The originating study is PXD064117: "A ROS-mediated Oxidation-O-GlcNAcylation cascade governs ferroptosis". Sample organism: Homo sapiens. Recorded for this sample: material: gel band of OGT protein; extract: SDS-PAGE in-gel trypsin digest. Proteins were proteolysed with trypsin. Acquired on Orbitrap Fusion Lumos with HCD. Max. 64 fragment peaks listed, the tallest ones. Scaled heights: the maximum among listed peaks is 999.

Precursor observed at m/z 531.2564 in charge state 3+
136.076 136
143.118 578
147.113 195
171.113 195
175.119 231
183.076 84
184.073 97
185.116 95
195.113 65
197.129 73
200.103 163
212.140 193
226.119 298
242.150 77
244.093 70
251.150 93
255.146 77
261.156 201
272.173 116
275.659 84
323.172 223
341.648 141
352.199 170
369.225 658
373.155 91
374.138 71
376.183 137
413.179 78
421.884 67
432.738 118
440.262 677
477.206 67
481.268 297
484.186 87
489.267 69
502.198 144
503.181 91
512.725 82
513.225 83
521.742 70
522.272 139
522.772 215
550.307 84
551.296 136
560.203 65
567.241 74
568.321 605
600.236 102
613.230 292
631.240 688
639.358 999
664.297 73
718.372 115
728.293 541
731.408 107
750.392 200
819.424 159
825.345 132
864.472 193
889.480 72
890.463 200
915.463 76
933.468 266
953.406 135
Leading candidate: AGPM[+15.9949]EEPPQAQAPPR (99%)
Modifications: oxidation on M4; Precursor mass error: +0.8 ppm; Share of listed intensity explained: 64%; Taxon: Homo sapiens; Specificity: one end was not made by the enzyme
Identified fragments:
* 175.119 = y1 +R
* 272.173 = y2 +P
* 369.225 = y3 +P
* 185.116 = y3++
* 440.262 = y4 +A
* 568.321 = y5 +Q
* 639.358 = y6 +A
* 864.472 = y8 +PQ
* 432.738 = y8++
* 481.268 = y9++ +P
* 226.119 = b3 +AGP
* 373.155 = b4 +M[+15.9949]
* 502.198 = b5 +E
* 631.240 = b6 +E
* 728.293 = b7 +P
* 825.345 = b8 +P
* 953.406 = b9 +Q
* 255.146 = y2-NH3
* 352.199 = y3-NH3
* 551.296 = y5-NH3
* 750.392 = y7-NH3
* 484.186 = b5-H2O
* 567.241 = b6-CH4SO
* 613.230 = b6-H2O
* 664.297 = b7-CH4SO
* 195.113 = int PP
* 200.103 = int QA
* 323.172 = int PPQ
* 374.138 = int PM[+15.9949]E
* 503.181 = int PM[+15.9949]EE
* 600.236 = int PM[+15.9949]EEP